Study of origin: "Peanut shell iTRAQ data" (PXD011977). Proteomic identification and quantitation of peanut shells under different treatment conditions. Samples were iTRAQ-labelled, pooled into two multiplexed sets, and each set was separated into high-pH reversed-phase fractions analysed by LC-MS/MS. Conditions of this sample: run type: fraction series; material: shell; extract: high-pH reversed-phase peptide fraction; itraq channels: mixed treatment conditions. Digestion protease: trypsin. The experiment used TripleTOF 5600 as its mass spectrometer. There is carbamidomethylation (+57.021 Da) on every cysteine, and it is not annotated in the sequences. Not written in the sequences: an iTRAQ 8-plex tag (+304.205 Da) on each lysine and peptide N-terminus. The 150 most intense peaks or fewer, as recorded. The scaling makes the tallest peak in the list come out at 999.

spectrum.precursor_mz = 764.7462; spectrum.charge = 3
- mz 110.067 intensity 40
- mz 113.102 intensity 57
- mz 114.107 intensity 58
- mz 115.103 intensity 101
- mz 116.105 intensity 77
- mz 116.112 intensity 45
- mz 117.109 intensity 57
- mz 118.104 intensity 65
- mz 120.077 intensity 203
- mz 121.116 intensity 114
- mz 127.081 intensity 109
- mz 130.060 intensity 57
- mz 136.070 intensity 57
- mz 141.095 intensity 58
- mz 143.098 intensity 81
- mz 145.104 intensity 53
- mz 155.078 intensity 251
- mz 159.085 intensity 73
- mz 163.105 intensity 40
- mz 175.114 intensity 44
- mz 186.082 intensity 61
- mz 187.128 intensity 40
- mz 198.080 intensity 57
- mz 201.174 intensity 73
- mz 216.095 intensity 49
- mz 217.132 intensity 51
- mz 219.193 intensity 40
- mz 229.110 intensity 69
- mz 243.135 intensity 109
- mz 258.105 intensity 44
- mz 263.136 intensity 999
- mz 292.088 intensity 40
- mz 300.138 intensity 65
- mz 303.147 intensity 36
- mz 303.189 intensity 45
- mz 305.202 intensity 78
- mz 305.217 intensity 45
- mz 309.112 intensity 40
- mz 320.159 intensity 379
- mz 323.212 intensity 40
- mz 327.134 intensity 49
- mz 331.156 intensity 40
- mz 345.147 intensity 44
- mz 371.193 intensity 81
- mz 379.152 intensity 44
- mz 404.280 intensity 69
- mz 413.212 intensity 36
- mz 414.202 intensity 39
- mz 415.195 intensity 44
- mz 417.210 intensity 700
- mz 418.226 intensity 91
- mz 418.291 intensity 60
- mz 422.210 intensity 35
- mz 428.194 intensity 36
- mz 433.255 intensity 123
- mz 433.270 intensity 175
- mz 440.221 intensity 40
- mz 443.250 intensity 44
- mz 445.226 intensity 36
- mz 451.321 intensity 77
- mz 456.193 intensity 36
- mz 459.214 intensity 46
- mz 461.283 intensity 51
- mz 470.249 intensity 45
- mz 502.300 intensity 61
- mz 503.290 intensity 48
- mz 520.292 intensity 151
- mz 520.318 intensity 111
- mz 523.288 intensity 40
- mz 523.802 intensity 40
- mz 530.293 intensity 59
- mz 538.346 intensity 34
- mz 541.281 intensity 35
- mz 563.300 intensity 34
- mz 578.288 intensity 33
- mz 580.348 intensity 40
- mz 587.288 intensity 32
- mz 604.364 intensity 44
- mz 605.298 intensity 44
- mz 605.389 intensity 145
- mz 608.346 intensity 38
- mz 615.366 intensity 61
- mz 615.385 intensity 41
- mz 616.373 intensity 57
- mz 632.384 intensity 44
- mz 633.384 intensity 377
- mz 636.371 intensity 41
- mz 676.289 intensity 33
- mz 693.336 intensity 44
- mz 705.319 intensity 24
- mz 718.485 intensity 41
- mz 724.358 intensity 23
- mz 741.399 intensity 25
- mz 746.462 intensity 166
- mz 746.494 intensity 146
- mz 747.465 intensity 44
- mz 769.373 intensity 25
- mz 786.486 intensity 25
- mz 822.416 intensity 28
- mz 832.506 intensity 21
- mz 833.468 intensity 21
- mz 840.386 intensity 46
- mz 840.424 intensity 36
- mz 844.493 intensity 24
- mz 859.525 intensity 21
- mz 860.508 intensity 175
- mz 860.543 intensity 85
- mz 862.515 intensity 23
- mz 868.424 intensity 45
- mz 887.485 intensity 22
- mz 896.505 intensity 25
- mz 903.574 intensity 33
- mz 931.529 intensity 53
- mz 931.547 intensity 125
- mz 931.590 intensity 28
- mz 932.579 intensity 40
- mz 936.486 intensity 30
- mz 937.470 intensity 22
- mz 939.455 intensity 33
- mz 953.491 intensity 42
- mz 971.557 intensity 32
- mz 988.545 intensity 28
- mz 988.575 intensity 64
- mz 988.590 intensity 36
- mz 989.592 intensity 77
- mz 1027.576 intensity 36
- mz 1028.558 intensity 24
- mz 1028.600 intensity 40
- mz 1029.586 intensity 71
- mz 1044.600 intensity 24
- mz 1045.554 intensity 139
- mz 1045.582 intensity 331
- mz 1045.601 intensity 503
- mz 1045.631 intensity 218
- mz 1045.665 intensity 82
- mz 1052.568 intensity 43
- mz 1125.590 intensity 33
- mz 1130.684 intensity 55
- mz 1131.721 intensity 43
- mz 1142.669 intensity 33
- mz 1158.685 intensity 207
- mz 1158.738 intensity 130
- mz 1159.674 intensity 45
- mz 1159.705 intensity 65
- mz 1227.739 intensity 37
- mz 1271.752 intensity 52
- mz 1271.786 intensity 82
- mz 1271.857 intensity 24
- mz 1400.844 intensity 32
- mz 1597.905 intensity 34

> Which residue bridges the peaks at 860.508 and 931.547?
Here the gap is 71.039, a match for alanine (A) with its residue mass of 71.037.

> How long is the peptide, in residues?
The peptide has 19 residues.

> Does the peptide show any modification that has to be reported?
No, there is none to report.

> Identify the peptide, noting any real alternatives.
QSLINAGGIIEQSFLPGPF
Confidence: confident, 99%
Next best: none in contention

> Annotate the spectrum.
  263.136 y2
  417.210 y4
  1045.601 b8
  320.159 y3
  633.384 b3
  1158.685 b9
  433.270 b1
  860.508 b5
  746.462 b4
  520.292 b2
  605.389 a3
  931.547 b6
  121.116 tag reporter
  115.103 tag reporter
  371.193 int IEQ
  116.105 tag reporter
  118.104 tag reporter
  988.575 b7
  615.366 b3-H2O
  530.293 y5
  114.107 tag reporter
  113.102 tag reporter
  117.109 tag reporter
  1130.684 a9
  1271.752 b10
  216.095 int QS
  116.112 tag reporter
  258.105 int EQ
  747.465 b4 isotope
  1027.576 b8-H2O
  971.557 b7-NH3
  1028.558 b8-NH3

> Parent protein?
Lipoxygenase (Ahy_A09g045487, A0A445BMH5), residues 573 to 591.

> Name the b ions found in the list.
b1, b2, b3, b4, b5, b6, b7, b8, b9 and b10.